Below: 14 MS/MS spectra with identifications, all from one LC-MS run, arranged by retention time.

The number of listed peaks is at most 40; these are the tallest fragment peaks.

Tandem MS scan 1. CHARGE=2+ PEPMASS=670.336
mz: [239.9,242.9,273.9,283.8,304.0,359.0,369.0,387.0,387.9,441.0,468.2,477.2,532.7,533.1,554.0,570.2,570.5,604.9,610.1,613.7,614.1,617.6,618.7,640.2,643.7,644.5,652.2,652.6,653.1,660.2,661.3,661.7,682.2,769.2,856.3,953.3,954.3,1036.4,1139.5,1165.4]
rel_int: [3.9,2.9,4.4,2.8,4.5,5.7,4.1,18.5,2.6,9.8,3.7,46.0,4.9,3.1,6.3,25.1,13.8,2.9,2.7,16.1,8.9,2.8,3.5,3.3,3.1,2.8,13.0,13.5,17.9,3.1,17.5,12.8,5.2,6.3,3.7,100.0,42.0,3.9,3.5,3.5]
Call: LSGEPSSQLHER
Match probability: 0.99
Competing matches: nothing close
Peaks accounted for:
  239.9 b3-18
  304.0 y2
  359.0 a4
  369.0 b4-18
  387.0 b4
  387.9 b4 M+1
  441.0 y3
  477.2 y8^2
  532.7 y9-18^2
  554.0 y4
  570.2 y10^2
  613.7 y11^2
  640.2 b7-18
  661.3 precursor-18^2
  682.2 y5
  856.3 y7
  953.3 y8
  954.3 y8 M+1
  1036.4 b10
  1139.5 y10
  1165.4 b11

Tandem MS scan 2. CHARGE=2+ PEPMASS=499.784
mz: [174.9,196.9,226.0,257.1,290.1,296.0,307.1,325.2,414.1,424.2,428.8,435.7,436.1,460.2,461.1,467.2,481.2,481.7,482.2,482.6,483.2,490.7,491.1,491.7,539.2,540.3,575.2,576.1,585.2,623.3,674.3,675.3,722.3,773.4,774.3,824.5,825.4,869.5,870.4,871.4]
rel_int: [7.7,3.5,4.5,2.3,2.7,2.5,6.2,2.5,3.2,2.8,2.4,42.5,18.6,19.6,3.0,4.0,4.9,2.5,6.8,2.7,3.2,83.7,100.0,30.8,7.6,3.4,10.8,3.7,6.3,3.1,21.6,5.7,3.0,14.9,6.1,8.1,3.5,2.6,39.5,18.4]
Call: KPVVDGLDR
Match probability: 0.99
Competing matches: nothing close
Peaks accounted for:
  174.9 y1
  226.0 b2
  290.1 y2
  307.1 b3-18
  325.2 b3
  424.2 b4
  435.7 y8^2
  460.2 y4
  461.1 y4 M+1
  491.1 precursor-18^2
  539.2 b5
  540.3 b5 M+1
  575.2 y5
  576.1 y5 M+1
  674.3 y6
  675.3 y6 M+1
  773.4 y7
  774.3 y7 M+1
  824.5 b8
  825.4 b8 M+1
  870.4 y8
  871.4 y8 M+1

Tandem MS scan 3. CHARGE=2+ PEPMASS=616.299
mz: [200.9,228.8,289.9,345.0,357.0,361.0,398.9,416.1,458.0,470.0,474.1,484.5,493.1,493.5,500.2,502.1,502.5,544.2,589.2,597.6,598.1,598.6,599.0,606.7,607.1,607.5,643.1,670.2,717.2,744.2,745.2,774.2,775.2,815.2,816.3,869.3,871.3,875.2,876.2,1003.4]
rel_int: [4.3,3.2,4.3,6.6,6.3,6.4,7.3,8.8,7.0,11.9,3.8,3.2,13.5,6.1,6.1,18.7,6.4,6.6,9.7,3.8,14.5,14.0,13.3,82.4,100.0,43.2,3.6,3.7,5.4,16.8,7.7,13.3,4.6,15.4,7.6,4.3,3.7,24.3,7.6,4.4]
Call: DLQTGQDLADR
Match probability: 0.99
Competing matches: nothing close
Peaks accounted for:
  200.9 a2
  289.9 y2
  357.0 b3
  361.0 y3
  458.0 b4
  474.1 y4
  493.1 y9-18^2
  502.1 y9^2
  589.2 y5
  607.1 precursor-18^2
  643.1 b6
  717.2 y6
  774.2 y7
  775.2 y7 M+1
  871.3 b8
  875.2 y8
  876.2 y8 M+1
  1003.4 y9

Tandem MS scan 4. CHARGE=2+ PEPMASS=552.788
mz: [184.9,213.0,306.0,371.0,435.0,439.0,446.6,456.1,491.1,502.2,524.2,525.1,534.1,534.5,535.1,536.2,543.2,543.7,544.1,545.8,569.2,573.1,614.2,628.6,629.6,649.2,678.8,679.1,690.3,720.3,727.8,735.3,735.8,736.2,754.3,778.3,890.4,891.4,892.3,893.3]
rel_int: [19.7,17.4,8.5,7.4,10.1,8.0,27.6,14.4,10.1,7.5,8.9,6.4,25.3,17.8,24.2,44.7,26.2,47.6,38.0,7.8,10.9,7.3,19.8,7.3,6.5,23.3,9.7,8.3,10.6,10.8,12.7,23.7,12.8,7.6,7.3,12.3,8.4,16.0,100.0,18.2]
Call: LVNEITEMR
Match probability: 0.99
Competing matches: nothing close
Peaks accounted for:
  184.9 a2
  213.0 b2
  306.0 y2
  435.0 y3
  439.0 b4-17
  446.6 y7^2
  456.1 b4
  536.2 y4
  543.7 precursor-18^2
  569.2 b5
  649.2 y5
  778.3 y6
  892.3 y7
  893.3 y7 M+1

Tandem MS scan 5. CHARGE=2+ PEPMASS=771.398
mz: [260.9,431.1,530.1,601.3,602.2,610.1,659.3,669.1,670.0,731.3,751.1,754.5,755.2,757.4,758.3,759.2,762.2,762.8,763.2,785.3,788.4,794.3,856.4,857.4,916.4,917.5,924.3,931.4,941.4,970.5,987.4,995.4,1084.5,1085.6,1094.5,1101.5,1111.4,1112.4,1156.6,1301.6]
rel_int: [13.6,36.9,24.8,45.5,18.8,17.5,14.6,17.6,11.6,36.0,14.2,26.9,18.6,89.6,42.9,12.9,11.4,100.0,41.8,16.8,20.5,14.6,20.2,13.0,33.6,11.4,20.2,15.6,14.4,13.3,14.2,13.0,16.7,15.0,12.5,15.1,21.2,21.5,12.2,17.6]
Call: AGEEANNVGVAVGLGGK
Match probability: 0.99
Competing matches: nothing close
Peaks accounted for:
  260.9 y3
  431.1 y5
  530.1 y6
  601.3 y7
  602.2 y7 M+1
  669.1 b7-17
  757.4 y9
  758.3 y9 M+1
  762.2 precursor-18^2
  763.2 precursor-17^2
  785.3 b8
  856.4 y10
  857.4 y10 M+1
  924.3 b10-17
  941.4 b10
  970.5 y11
  995.4 b11-17
  1084.5 y12
  1094.5 b12-17
  1111.4 b12

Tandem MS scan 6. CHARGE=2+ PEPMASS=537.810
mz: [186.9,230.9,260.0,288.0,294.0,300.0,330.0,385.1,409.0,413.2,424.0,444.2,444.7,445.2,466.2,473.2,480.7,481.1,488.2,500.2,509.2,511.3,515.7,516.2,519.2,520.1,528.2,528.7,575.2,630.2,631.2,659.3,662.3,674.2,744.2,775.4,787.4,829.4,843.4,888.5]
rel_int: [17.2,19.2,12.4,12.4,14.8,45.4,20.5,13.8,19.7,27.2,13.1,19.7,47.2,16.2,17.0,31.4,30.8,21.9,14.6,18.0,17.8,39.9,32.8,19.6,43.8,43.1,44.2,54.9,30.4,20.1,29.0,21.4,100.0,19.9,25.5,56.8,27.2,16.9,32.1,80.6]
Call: SVLISSELAR
Match probability: 0.99
Competing matches: nothing close
Peaks accounted for:
  288.0 y5^2
  300.0 b3
  385.1 a4
  413.2 b4
  444.7 y8^2
  488.2 y4
  500.2 b5
  528.7 precursor-18^2
  575.2 y5
  662.3 y6
  775.4 y7
  829.4 b8
  888.5 y8

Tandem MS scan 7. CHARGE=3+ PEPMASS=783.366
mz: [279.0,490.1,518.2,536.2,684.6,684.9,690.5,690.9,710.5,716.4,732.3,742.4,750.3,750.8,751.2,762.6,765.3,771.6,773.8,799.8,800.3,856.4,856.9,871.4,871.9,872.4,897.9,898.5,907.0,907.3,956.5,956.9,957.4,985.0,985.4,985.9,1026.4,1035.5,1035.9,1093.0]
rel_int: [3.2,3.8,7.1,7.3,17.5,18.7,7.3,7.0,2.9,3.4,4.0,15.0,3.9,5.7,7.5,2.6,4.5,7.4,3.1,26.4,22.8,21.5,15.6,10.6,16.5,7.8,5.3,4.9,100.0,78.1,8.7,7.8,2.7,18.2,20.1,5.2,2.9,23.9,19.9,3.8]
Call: YDTGVTIDGQDGHSWAQTAVAR
Match probability: 0.90
Competing matches: nothing close
Peaks accounted for:
  279.0 b2
  518.2 b5-18
  536.2 b5
  684.9 y20-18^3
  690.9 y20^3
  716.4 y7
  732.3 b7-18
  742.4 y14^2
  750.3 b7
  799.8 y15^2
  856.4 y16^2
  897.9 y17-18^2
  907.0 y17^2
  956.5 y18^2
  985.4 y19^2
  1035.5 y20^2
  1093.0 y21^2

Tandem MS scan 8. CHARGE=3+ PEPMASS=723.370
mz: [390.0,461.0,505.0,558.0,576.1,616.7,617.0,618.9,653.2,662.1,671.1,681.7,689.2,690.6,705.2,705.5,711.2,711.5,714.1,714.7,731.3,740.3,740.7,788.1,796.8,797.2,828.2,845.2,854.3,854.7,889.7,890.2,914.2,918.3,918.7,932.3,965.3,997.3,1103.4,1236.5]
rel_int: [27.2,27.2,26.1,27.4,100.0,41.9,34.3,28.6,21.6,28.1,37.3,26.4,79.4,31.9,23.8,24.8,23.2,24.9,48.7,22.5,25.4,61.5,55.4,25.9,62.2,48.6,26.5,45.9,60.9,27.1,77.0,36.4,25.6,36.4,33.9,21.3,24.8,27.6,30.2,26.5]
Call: LENALSEHSAALSGVLDAGGTR
Match probability: 0.85
Competing matches: nothing close
Peaks accounted for:
  390.0 y4
  461.0 y5
  576.1 y6
  618.9 b12^2
  653.2 b13-18^2
  662.1 b13^2
  681.7 b14-18^2
  689.2 y7
  690.6 b14^2
  731.3 b15-18^2
  740.3 b15^2
  796.8 b16^2
  828.2 y9-17
  845.2 y9
  854.3 b17^2
  889.7 b18^2
  918.3 b19^2
  932.3 y10
  997.3 b21^2
  1236.5 b12

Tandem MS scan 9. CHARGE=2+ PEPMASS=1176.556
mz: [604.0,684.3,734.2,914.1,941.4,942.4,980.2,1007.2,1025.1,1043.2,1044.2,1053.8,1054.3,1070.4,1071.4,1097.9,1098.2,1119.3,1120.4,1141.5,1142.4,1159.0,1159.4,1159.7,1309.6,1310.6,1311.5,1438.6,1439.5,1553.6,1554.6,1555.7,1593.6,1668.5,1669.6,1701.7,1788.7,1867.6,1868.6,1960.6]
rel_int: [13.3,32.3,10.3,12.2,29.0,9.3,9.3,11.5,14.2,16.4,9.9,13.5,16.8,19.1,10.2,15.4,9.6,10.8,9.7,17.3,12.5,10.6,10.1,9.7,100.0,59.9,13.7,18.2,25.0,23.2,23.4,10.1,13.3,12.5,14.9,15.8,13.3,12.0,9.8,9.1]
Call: SASFGDSFDEPAAESAVAQGLPAK
Match probability: 0.90
Competing matches: nothing close
Peaks accounted for:
  684.3 y7
  914.1 b9
  941.4 y10
  942.4 y10 M+1
  1025.1 b10-18
  1043.2 b10
  1044.2 b10 M+1
  1053.8 y21^2
  1070.4 y11
  1071.4 y11 M+1
  1097.9 y22^2
  1141.5 y12
  1142.4 y12 M+1
  1309.6 y14
  1310.6 y14 M+1
  1438.6 y15
  1553.6 y16
  1554.6 y16 M+1
  1668.5 b17
  1669.6 b17 M+1
  1867.6 b19
  1868.6 b19 M+1

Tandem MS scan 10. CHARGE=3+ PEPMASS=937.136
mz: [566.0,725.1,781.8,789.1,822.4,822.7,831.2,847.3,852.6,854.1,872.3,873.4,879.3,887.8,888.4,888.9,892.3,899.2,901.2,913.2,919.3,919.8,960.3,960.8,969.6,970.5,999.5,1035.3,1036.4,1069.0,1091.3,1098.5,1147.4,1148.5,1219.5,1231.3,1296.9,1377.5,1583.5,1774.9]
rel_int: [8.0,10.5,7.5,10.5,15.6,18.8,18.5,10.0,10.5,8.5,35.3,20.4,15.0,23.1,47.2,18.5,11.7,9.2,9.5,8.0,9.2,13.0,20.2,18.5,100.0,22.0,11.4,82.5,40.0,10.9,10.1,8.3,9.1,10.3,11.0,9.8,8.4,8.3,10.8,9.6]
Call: ASQQFLDKEVLDDTAIYPTPEVMAK
Match probability: 0.90
Competing matches: nothing close
Peaks accounted for:
  566.0 y10-18^2
  822.4 b15-18^2
  831.2 b15^2
  872.3 y8
  873.4 y8 M+1
  879.3 b16-17^2 or b16-18^2
  888.4 b16^2
  901.2 b8-17
  913.2 y24^3
  960.3 b17-18^2
  969.6 b17^2
  1035.3 y9
  1036.4 y9 M+1
  1069.0 b19^2
  1148.5 y10
  1219.5 y11
  1231.3 b22^2
  1296.9 b23^2
  1774.9 b16

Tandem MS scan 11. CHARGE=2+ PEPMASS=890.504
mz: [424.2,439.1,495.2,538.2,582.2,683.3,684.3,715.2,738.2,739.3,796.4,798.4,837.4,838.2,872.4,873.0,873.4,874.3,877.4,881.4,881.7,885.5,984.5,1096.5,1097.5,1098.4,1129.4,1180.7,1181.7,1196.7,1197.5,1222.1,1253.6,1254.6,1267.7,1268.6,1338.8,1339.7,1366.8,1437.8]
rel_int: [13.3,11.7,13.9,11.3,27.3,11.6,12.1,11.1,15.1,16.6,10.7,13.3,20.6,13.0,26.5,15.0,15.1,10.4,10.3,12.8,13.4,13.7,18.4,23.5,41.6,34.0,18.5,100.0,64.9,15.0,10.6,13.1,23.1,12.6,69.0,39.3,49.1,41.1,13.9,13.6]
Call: LAGTVASPVVGLYITYR
Match probability: 0.99
Competing matches: nothing close
Peaks accounted for:
  439.1 y3
  796.4 b9
  798.4 y15^2
  881.7 precursor-18^2
  885.5 y7
  984.5 y8
  1180.7 y10
  1181.7 y10 M+1
  1267.7 y11
  1268.6 y11 M+1
  1338.8 y12
  1339.7 y12 M+1
  1437.8 y13

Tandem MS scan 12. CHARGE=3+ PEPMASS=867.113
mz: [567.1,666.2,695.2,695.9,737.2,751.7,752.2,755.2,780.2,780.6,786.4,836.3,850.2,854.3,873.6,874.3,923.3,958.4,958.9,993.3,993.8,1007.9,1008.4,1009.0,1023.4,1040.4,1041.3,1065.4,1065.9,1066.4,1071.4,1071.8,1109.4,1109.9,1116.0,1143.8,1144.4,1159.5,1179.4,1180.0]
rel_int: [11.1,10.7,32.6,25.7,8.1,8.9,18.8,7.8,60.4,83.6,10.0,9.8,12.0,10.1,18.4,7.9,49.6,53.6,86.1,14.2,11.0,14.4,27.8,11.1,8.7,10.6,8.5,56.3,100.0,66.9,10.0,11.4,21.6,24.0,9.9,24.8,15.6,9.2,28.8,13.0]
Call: ELAGVDVAVWGIPFDAATSNRPGTR
Match probability: 0.90
Competing matches: nothing close
Peaks accounted for:
  695.2 y13^2
  752.2 y14^2
  755.2 b8
  780.6 y15^2
  854.3 b9
  873.6 y16^2
  923.3 y17^2
  958.9 y18^2
  1008.4 y19^2
  1040.4 b10
  1041.3 b10 M+1
  1065.9 y20^2
  1143.8 y22^2
  1179.4 y23^2

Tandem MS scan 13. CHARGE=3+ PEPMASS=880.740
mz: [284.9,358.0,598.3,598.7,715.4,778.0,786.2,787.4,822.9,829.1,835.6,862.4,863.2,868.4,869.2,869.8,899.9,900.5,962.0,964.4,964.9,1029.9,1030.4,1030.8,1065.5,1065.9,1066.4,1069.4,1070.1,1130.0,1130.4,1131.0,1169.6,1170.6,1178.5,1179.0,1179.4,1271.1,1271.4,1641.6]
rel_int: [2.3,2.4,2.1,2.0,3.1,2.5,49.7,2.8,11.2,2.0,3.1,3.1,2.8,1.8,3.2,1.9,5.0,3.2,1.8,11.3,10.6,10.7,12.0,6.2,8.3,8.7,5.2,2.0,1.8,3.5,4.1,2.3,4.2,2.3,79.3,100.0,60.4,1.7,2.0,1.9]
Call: VGQPEAMEEDMLDFAFDVRPTSR
Match probability: 0.99
Competing matches: nothing close
Peaks accounted for:
  284.9 b3
  715.4 y6
  778.0 y13^2
  786.2 y20^3
  835.6 y14^2
  899.9 y15^2
  964.4 y16^2
  1030.4 y17^2
  1065.9 y18^2
  1130.0 y19^2
  1169.6 y20-18^2
  1179.0 y20^2

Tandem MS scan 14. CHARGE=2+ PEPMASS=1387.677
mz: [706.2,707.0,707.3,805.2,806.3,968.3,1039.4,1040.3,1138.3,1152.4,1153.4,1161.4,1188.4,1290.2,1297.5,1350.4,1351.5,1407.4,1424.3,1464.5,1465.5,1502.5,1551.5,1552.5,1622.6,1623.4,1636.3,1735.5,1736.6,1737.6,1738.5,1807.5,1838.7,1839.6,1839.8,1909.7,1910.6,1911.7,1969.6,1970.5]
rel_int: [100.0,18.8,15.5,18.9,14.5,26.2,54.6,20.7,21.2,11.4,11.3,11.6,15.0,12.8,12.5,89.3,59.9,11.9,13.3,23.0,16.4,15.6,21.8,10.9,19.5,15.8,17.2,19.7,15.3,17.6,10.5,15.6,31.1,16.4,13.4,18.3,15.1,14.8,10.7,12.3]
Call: IGYDGIVFATDASNPDVAYVPADIYK
Match probability: 0.90
Competing matches: nothing close
Peaks accounted for:
  706.2 y6
  707.0 y6 M+1
  805.2 y7
  968.3 y8
  1039.4 y9
  1040.3 y9 M+1
  1138.3 y10
  1152.4 b11
  1350.4 y12
  1351.5 y12 M+1
  1407.4 b14-17
  1424.3 b14
  1464.5 y13
  1465.5 y13 M+1
  1551.5 y14
  1552.5 y14 M+1
  1622.6 y15
  1623.4 y15 M+1
  1735.5 b17
  1736.6 b17 M+1
  1737.6 y16
  1738.5 y16 M+1
  1838.7 y17
  1839.6 y17 M+1
  1909.7 y18
  1910.6 y18 M+1
  1969.6 b19
  1970.5 b19 M+1

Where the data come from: Sample organism: Rhizobium cf. leguminosarum. The sample was digested using trypsin. Fragmentation by CID; spectra measured on LTQ Orbitrap Elite. Fragments were measured at unit resolution, so match them within 0.5 m/z.